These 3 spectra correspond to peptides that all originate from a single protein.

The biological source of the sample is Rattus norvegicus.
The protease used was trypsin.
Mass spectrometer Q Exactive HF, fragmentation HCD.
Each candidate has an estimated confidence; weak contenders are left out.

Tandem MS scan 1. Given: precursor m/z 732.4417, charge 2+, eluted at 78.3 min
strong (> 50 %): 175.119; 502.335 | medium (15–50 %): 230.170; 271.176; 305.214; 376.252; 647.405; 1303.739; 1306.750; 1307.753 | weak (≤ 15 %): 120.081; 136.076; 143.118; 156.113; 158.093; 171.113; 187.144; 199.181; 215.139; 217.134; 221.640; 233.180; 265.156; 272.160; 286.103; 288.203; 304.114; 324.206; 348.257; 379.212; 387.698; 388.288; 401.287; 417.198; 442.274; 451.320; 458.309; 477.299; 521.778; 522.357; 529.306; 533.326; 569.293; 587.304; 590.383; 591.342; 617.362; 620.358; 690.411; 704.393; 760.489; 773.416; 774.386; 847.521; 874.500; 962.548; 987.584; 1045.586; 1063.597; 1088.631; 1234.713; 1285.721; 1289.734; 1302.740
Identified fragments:
LG-CO internal 143.12
y1-NH3+ 158.09
LG internal 171.11
y1+ 175.12
TL-CO internal 187.14
TL internal 215.14
y2-NH3+ 271.18
TLG internal 272.16
SDT-H2O internal 286.10
y2+ 288.20
SDT internal 304.11
whole tag 305.21
a1+ 348.26
b1+ 376.25
y3+ 401.29
ISDT internal 417.20
b2+ 477.30
y4+ 502.34
b3+ 590.38
y5+ 617.36
b4+ 647.41
y6+ 704.39
b5+ 760.49
b6+ 847.52
y8+ 874.50
b7+ 962.55
y9+ 987.58
b8-H2O+ 1045.59
b8+ 1063.60
y10+ 1088.63
Assignment: [TMTpro]-ATLGISDTLIR (confidence 99%)

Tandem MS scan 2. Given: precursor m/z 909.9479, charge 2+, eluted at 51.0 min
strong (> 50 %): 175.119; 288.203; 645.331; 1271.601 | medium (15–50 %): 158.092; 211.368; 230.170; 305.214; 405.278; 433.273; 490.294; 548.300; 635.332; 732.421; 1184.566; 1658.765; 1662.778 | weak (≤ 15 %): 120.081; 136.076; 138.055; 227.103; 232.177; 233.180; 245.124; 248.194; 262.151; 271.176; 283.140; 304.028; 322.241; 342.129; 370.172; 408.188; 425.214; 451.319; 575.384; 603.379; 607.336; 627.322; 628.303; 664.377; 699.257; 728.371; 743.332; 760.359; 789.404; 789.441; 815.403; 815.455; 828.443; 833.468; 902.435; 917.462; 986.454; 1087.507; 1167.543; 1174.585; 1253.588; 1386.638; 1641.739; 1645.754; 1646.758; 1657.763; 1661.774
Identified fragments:
immonium F 120.08
immonium Y 136.08
y1-NH3+ 158.09
y1+ 175.12
y2-NH3+ 245.12
y2+ 262.15
PGQ internal 283.14
whole tag 305.21
SPGQ internal 370.17
a1+ 405.28
y3-NH3+ 408.19
y3+ 425.21
b1+ 433.27
b2+ 548.30
a3+ 607.34
b3+ 635.33
y6+ 728.37
b5+ 789.40
y7+ 815.40
y8+ 902.44
b6+ 917.46
y10+ 1087.51
y11-NH3+ 1167.54
y11+ 1184.57
y12-H2O+ 1253.59
y12+ 1271.60
y13+ 1386.64
Assignment: [TMTpro]-QDSPGQSSGFVYSR (confidence 99%)

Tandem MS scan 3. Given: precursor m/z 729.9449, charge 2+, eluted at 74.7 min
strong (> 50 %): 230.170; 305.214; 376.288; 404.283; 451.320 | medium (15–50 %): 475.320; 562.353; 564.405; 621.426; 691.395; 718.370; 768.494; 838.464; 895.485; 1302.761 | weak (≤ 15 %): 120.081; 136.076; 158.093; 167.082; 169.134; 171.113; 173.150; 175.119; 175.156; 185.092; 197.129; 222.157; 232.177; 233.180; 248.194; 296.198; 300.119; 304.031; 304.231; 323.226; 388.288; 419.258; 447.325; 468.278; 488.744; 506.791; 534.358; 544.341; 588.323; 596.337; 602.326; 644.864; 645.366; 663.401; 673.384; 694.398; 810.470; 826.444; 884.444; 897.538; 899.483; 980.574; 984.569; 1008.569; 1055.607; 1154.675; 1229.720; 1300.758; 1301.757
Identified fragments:
immonium F 120.08
GL internal 171.11
whole tag 305.21
a1+ 376.29
b1+ 404.28
a2+ 447.33
y1+ 451.32
b2+ 475.32
a3+ 534.36
b3-H2O+ 544.34
b3+ 562.35
y2+ 564.41
y3+ 621.43
a4+ 663.40
b4-H2O+ 673.38
b4+ 691.40
y4+ 768.49
a5+ 810.47
b5+ 838.46
b6+ 895.49
y5+ 897.54
a7+ 980.57
y6+ 984.57
b7+ 1008.57
y7+ 1055.61
Assignment: [TMTpro]-VASEFGLK[TMTpro] (confidence 99%)

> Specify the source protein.
Cystathionine gamma-lyase (Cth, P18757).

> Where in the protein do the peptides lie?
QDSPGQSSGFVYSR (48-61), VASEFGLK (123-130), ATLGISDTLIR (364-374).

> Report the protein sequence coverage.
8% coverage, from 33 of 398 residues.